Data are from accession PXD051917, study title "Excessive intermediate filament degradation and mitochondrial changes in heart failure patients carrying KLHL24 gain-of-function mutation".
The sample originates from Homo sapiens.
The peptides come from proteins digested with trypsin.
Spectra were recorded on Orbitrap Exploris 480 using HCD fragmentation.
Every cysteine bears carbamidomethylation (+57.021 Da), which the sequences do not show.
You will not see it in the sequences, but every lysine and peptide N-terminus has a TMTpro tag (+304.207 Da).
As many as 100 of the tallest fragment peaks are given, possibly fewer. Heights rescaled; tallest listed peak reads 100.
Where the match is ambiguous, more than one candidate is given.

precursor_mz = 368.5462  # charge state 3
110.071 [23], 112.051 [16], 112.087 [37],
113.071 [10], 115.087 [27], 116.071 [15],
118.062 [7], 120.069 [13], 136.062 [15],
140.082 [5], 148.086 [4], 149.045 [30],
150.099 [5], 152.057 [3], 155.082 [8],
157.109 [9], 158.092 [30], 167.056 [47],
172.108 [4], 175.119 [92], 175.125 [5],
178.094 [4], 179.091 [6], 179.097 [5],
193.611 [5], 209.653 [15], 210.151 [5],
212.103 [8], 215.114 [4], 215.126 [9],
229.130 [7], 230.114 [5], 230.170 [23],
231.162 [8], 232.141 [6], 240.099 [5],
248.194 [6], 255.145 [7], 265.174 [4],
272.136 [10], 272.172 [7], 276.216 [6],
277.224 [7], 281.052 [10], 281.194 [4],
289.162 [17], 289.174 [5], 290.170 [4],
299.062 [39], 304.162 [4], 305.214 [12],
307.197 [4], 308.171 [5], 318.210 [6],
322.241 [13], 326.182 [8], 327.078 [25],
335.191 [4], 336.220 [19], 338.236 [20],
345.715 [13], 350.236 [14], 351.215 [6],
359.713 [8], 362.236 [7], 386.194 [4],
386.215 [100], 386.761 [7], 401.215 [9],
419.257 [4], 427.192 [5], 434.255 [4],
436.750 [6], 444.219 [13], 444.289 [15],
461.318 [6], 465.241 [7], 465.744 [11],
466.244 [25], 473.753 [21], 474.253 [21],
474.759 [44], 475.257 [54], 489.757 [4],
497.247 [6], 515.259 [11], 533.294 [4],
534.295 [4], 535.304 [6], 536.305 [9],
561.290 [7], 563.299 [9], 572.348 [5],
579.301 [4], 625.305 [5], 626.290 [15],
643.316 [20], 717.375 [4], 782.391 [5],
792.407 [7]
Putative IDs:
- RAGENPR	weak
- RAEGNPR	very weak
Two adjacent residues could be the other way round.
Measured neutral mass: 1102.617 Da
Matched peaks, taking the likeliest candidate: 112.087 = immonium R-17; 157.109 = y1-18; 158.092 = y1-17; 175.119 = y1; 193.611 = y3^2; 231.162 = b1^2; 255.145 = y2-17; 272.172 = y2; 305.214 = cleaved tag; 359.713 = b4^2; 386.215 = y3; 461.318 = b1; 497.247 = y4-18; 515.259 = y4; 572.348 = b3-17; 625.305 = y6-18; 626.290 = y6-17; 643.316 = y6